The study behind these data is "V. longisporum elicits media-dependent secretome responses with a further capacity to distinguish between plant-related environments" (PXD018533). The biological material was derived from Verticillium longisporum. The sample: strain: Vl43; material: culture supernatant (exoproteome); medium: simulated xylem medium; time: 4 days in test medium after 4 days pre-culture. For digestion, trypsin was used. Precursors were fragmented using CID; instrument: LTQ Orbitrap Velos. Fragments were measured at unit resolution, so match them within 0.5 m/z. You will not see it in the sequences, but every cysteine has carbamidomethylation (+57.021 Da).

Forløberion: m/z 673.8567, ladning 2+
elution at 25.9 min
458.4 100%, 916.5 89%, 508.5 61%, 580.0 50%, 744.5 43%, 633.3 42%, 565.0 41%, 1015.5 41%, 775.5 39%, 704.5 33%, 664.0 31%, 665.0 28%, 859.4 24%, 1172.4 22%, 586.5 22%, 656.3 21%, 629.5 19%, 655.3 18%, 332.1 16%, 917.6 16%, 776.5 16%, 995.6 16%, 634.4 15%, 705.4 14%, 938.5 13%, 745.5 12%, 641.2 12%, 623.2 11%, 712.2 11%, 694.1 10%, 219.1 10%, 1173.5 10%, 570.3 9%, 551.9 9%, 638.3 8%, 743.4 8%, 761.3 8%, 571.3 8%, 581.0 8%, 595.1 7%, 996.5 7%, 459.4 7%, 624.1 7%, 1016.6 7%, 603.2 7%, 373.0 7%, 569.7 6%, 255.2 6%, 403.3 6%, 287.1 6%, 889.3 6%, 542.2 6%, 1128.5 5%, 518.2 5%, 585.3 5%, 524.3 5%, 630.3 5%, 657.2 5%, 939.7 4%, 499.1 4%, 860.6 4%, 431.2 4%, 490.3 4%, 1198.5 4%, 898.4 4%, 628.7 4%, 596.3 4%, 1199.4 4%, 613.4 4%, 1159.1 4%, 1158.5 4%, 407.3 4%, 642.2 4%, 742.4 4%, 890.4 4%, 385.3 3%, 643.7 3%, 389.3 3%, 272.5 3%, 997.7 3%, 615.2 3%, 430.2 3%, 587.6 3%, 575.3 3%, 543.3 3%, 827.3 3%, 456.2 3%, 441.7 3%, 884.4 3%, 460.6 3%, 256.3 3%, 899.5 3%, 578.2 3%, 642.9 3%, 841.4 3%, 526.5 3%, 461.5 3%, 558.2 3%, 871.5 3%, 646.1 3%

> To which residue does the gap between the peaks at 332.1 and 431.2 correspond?
Spacing 99.1 -> valine (V), residue mass 99.1.

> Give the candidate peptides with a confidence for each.
AFIVGDASKPADR (99%)

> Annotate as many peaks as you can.
  219.1 b2
  332.1 b3
  403.3 a4
  431.2 b4
  458.4 y4
  459.4 y4 isotope
  508.5 y10^2+
  565.0 y11^2+
  585.3 b6-H2O
  586.5 y5
  587.6 y5 isotope
  603.2 b6
  629.5 y12-H2O^2+
  638.3 y12^2+
  655.3 y6-H2O
  656.3 b7-H2O or y6-NH3
  743.4 b8-H2O
  744.5 y7
  745.5 y7 isotope
  761.3 b8
  841.4 y8-H2O
  859.4 y8
  860.6 y8 isotope
  871.5 b9-H2O
  898.4 y9-H2O
  916.5 y9
  917.6 y9 isotope
  1015.5 y10
  1016.6 y10 isotope
  1172.4 b12
  1173.5 b12 isotope

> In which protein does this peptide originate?
Neutral ceramidase (HYQ45_013598, A0A8I3AKQ5), residues 91 to 103 (not unique: other genes encoding it, 3).